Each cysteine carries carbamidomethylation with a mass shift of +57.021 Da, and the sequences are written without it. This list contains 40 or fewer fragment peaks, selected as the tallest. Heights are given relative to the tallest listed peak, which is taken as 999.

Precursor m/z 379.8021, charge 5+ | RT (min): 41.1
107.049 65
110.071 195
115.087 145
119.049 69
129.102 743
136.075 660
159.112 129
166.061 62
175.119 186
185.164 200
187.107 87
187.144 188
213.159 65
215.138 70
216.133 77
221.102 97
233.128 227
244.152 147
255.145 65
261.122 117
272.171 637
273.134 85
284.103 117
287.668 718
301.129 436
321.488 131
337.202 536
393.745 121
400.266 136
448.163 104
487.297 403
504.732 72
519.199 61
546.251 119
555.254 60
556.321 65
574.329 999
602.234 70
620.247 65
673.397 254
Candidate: YHM(ox)ATKPYTIVSSKPR [high]
Matched intensity: 84% | Bonds covered: 12 of 15 | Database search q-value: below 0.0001 | From protein: NADH dehydrogenase [ubiquinone] 1 beta subcomplex subunit 6 (Ndufb6, Q3UIU2) | Position in protein: 88-103 | Precursor neutral mass: 1893.974 Da
Assigned peaks: 175.12 = y1 +R, 272.17 = y2 +P, 400.27 = y3 +K, 487.30 = y4 +S, 244.15 = y4^2, 574.33 = y5 +S, 287.67 = y5^2, 673.40 = y6 +V, 337.20 = y6^2, 393.75 = y7^2 +I, 301.13 = b2 +YH, 448.16 = b3 +M(ox), 519.20 = b4 +A, 620.25 = b5 +T, 504.73 = b8^2 +KPY, 555.25 = b9^2 +T, 255.15 = y2-NH3, 556.32 = y5-H2O, 602.23 = b5-H2O, 546.25 = b9-H2O^2, 273.13 = a2, 159.11 = internal VS-CO, 185.16 = internal IV-CO, 187.11 = internal VS, 187.14 = internal TI-CO, 213.16 = internal IV, 215.14 = internal TI, 216.13 = internal SK, 233.13 = internal PY-CO, 261.12 = internal PY, 110.07 = H immonium, 136.08 = Y immonium

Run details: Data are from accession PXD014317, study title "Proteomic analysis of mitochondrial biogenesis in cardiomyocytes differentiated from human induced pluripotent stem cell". Organisms in this study: Homo sapiens and Mus musculus. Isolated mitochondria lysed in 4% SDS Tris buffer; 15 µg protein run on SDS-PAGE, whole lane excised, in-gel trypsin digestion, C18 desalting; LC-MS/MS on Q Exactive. Experimental condition: material: heart; time: adult (90 days); extract: mitochondria-enriched protein extract. Cleavage enzyme: trypsin. The mass spectrometer used for acquisition was Q Exactive.